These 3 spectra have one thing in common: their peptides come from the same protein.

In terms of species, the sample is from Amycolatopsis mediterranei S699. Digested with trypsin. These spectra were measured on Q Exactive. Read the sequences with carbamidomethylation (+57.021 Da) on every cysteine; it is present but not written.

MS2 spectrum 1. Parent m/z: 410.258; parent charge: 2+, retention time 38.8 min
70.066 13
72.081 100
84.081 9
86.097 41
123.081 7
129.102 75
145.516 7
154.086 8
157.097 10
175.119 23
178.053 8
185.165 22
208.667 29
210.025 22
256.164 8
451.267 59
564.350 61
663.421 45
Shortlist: {"GVVLYIR": "near certain"}
Annotation:
ion	m/z
y1 +R	175.119
y3 +YI	451.267
y4 +L	564.350
y5 +V	663.421
b2 +GV	157.097
b3 +V	256.164
a2	129.102
immonium V	72.081
immonium L/I	86.097

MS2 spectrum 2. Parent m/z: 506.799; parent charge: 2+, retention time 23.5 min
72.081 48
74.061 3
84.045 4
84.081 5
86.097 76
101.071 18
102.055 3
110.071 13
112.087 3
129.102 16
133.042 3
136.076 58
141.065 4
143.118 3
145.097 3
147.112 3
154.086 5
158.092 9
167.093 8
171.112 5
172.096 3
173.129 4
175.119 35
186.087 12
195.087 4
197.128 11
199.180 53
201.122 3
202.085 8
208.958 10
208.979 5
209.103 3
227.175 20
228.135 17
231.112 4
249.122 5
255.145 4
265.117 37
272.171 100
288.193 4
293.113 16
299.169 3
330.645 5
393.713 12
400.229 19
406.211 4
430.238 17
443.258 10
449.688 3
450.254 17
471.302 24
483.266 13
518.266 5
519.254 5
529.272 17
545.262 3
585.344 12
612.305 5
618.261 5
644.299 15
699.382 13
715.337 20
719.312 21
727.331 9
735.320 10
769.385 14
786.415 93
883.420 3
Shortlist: {"LLSNNPAKR": "near certain"}
Annotation:
ion	m/z
y1 +R	175.119
y4 +PAK	471.302
y5 +N	585.344
y6 +N	699.382
y7 +S	786.415
y7²⁺	393.713
y8²⁺ +L	450.254
b2 +LL	227.175
y1-NH3	158.092
y7-NH3	769.385
a2	199.180
immonium K-NH3	84.081
immonium L/I	86.097
immonium R-NH3	112.087
Likely co-fragmented peptide: AGVAADEPAGR (2+, m/z 507.25): b3 228.135, b4 299.169, y4 400.229, y5 529.272, y6 644.299, y7 715.337

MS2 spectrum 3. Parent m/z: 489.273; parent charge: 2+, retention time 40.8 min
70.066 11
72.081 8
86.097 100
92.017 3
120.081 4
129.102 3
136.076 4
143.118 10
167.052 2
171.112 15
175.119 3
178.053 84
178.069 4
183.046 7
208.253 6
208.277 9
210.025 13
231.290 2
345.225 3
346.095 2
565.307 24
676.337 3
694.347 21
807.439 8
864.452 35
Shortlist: {"IGLEGYGLR": "near certain"}
Annotation:
ion	m/z
y1 +R	175.119
y3 +GL	345.225
y5 +GY	565.307
y6 +E	694.347
y7 +L	807.439
y8 +G	864.452
b2 +IG	171.112
y6-H2O	676.337
a2	143.118
immonium L/I	86.097
immonium Y	136.076

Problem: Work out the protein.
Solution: Riboflavin biosynthesis protein RibBA (ribBA, A0A9R0NVB0).

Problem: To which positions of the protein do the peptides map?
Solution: GVVLYIR (310-316), LLSNNPAKR (374-382), IGLEGYGLR (383-391).

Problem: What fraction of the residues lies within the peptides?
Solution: Residues covered: 25; residues in the protein: 442; coverage: 6%.